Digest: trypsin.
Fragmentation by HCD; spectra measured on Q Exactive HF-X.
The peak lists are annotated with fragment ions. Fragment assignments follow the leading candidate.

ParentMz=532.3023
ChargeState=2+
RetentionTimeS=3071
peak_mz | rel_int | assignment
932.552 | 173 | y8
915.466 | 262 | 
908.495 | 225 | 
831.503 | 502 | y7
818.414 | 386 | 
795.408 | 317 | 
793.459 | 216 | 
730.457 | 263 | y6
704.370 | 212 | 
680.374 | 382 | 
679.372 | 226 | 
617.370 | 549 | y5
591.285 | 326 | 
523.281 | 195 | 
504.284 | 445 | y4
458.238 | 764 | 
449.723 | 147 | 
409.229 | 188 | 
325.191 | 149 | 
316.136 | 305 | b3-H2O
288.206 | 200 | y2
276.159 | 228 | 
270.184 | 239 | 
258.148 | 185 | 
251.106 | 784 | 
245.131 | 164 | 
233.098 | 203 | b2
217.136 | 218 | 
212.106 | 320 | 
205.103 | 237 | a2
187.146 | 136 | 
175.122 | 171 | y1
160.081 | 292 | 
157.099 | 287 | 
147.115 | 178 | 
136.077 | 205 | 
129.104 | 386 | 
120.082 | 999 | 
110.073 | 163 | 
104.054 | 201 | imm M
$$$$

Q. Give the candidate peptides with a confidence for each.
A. MTTLISELR
Chance of being right: 99%
Probable co-eluting peptide: FPNIWEEK (2+, m/z 531.77): y1 147.115, b2 245.131, y2 276.159, y4 591.285, y5 704.370, y6 818.414, y7 915.466